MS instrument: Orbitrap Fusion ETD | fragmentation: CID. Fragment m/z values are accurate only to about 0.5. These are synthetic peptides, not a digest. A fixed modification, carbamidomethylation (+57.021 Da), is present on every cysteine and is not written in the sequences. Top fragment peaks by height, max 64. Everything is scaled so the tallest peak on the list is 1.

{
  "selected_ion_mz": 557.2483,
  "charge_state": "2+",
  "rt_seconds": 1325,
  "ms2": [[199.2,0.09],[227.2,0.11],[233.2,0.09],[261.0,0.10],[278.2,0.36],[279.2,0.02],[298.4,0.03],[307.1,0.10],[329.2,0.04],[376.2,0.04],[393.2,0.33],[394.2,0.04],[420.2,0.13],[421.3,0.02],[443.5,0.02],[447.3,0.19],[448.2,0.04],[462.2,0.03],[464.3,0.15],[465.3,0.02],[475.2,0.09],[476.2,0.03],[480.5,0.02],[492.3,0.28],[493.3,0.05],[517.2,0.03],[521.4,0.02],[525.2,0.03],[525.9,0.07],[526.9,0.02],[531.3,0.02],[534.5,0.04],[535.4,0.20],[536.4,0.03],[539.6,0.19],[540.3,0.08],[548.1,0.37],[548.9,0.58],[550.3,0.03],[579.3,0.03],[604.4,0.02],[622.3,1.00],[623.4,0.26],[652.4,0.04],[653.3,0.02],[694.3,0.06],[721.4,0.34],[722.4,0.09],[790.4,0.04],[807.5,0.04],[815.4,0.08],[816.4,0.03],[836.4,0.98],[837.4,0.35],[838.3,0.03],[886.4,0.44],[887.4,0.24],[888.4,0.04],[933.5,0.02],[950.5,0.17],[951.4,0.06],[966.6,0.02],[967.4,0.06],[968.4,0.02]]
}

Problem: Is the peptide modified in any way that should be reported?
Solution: Nope.

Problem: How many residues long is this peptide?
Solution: It contains 9 residues.

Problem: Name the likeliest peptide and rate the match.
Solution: YNDVSDLCK
Match confidence: 99%
Close rivals: none in contention

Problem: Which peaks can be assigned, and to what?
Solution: 622.3 [y(5)], 836.4 [y(7)], 548.1 [parent-H2O++], 278.2 [b(2)], 837.4 [y(7) 13C], 721.4 [y(6)], 393.2 [b(3)], 492.3 [b(4)], 623.4 [y(5) 13C], 535.4 [y(4)], 950.5 [y(8)], 420.2 [y(3)], 261.0 [b(2)-NH3], 307.1 [y(2)], 475.2 [b(4)-NH3], 722.4 [y(6) 13C], 951.4 [y(8) 13C], 967.4 [b(8)], 694.3 [b(6)], 493.3 [b(4) 13C], 807.5 [b(7)], 790.4 [b(7)-NH3], 376.2 [b(3)-NH3], 394.2 [b(3) 13C], 579.3 [b(5)], 476.2 [b(4)-NH3 13C], 536.4 [y(4) 13C], 517.2 [y(4)-H2O], 933.5 [y(8)-NH3], 421.3 [y(3) 13C], 604.4 [y(5)-H2O], 968.4 [b(8) 13C]

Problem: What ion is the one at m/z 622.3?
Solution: m/z 622.3, ion y(5), the last 5 residues (SDLCK), charge 1+.